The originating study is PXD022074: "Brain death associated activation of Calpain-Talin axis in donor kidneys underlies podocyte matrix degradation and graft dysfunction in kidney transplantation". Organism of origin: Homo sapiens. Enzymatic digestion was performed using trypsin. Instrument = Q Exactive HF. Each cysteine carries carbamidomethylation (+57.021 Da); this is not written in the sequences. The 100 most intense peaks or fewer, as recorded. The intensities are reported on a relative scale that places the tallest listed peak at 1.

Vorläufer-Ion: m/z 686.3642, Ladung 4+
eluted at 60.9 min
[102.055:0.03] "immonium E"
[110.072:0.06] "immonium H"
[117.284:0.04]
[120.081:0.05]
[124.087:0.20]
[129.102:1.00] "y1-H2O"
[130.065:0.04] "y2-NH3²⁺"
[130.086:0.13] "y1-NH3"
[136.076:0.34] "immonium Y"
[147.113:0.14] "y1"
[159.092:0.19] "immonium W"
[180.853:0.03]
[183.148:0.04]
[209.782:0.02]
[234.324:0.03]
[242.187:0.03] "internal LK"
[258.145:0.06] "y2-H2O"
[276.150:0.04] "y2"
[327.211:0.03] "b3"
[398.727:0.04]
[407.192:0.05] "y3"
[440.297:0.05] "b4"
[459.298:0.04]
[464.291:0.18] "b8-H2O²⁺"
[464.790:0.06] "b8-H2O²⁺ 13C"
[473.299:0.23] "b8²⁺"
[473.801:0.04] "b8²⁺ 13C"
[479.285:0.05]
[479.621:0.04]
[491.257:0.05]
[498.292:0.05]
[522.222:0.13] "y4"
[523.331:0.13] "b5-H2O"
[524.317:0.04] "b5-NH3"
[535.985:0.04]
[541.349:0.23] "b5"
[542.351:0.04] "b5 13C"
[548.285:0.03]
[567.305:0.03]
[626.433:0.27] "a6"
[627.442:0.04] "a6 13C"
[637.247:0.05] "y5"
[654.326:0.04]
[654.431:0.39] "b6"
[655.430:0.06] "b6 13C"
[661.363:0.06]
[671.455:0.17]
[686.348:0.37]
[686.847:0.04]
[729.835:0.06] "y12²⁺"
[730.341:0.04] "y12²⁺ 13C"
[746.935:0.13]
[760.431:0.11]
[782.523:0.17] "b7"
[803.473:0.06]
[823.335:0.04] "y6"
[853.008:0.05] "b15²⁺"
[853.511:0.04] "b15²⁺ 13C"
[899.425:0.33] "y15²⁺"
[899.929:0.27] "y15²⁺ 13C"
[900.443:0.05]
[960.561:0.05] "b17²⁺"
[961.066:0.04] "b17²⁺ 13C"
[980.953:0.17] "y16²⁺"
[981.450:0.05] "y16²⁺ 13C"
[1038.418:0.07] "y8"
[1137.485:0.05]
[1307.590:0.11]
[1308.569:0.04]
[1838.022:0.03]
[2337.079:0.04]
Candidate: RGILTLKYPIEHGIITNWDDMEK 0.99
Mass error: +2.4 ppm
Cleavages seen: 14 of 22
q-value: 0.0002
Precursor neutral mass: 2741.428 Da